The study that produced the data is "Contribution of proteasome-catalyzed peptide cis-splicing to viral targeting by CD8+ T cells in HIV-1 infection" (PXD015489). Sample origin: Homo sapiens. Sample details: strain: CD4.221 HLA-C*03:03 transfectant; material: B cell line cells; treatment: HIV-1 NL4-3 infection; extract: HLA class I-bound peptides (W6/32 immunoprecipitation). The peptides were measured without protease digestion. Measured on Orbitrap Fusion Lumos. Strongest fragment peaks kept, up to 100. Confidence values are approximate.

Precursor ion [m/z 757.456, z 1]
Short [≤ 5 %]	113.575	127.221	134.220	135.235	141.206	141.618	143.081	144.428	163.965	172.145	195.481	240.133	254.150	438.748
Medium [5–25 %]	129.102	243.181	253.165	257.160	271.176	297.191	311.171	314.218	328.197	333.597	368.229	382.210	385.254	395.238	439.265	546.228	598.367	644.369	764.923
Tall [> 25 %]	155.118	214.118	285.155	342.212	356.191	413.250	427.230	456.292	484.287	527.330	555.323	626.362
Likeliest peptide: KAAAAAAAL
P(correct): 99%
Formula: C33H60N10O10 | Bond coverage: 6 of 8 | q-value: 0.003 | Source protein: Large ribosomal subunit protein uL4 (RPL4, P36578) | Position in protein: 353-361 | Species: Homo sapiens | Precursor neutral mass: 756.449 Da
Peak annotations: 143.08 is int(AA) | 172.15 is a2 | 214.12 is int(AAA) | 243.18 is a3 | 271.18 is b3 | 285.16 is int(AAAA) | 314.22 is a4 | 342.21 is b4 | 385.25 is a5 | 395.24 is b5-H2O | 413.25 is b5 | 456.29 is a6 | 484.29 is b6 | 527.33 is a7 | 555.32 is b7 | 598.37 is a8 | 626.36 is b8